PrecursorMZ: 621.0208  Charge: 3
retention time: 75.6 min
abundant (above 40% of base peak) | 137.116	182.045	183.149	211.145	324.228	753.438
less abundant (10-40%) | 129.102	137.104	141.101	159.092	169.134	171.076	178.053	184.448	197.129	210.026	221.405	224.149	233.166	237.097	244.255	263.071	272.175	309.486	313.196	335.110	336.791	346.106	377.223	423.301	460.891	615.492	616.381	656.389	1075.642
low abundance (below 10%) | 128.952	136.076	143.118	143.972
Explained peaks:
137.12,y1-H2O
263.07,b2
313.20,y3
324.23,int(PIL)
346.11,b3-H2O
377.22,y7++
656.39,y6
753.44,y7
1075.64,y10
Likeliest peptide: DM(ox)TVPILVSK(+8)PPVFTGK(+8)
Confidence: 0.90
PTMs: oxidation on M2, a heavy SILAC label on K10 and a heavy SILAC label on K17
Bond coverage: 5 of 16
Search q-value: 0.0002
Source protein: Lipoamide acyltransferase component of branched-chain alpha-keto acid dehydrogenase complex, mitochondrial (DBT, P11182)
Protein positions: 234-250
Taxon: Homo sapiens
Stretches of unproven order: D1-M2, T3-L7, V8-K10, P12-F14, T15-K17

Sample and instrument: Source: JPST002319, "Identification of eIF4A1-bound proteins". organism=Homo sapiens. The study identifies proteins bound to the translation initiation factor eIF4A1 in HEK293 cells. Lysates from unlabelled naive cells and heavy-labelled cells expressing SBP-tagged eIF4A1 were subjected to streptavidin pulldown and pooled for a single SILAC LC-MS/MS analysis. Sample conditions: strain: HEK293; material: cells; extract: streptavidin pulldown; silac mix: light naive cells vs heavy SBP-tagged eIF4A1-expressing cells. The protein sample was treated with trypsin for digestion. Spectra were acquired on Q Exactive.